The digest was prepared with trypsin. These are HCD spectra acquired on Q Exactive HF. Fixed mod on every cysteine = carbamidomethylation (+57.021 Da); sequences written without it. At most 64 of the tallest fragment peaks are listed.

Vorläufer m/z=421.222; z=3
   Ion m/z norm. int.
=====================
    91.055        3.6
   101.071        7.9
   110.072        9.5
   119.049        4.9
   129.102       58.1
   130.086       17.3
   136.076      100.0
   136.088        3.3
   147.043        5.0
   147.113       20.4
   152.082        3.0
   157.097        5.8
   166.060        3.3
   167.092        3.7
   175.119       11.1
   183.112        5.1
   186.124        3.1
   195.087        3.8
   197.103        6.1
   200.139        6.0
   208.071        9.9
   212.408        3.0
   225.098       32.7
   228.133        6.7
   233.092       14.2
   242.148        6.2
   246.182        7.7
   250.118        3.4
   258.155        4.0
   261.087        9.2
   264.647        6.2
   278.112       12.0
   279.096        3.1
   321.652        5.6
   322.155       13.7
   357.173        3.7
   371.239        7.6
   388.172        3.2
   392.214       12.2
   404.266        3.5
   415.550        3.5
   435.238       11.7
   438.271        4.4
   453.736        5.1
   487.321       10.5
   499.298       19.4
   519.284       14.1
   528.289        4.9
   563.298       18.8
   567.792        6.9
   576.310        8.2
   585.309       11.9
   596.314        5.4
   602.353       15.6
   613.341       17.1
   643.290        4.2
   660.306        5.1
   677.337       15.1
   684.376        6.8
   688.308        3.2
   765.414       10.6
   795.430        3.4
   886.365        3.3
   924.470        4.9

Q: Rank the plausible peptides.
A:
#1 SHSGKYDLQVK: 0.99

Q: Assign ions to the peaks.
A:
147.113 y1
246.182 y2
487.321 y4
602.353 y5
765.414 y6
519.284 y9 2+
392.214 y10 3+
225.098 b2
660.306 b6
388.172 b7 2+
129.102 y1-H2O
130.086 y1-NH3
643.290 b6-NH3
321.652 b6-H2O 2+
197.103 a2
415.550 precursor-NH3 3+
186.124 internal GK
200.139 internal QV-CO
228.133 internal QV
242.148 internal LQ
279.096 internal YD
101.071 Imm-Q
110.072 Imm-H
136.076 Imm-Y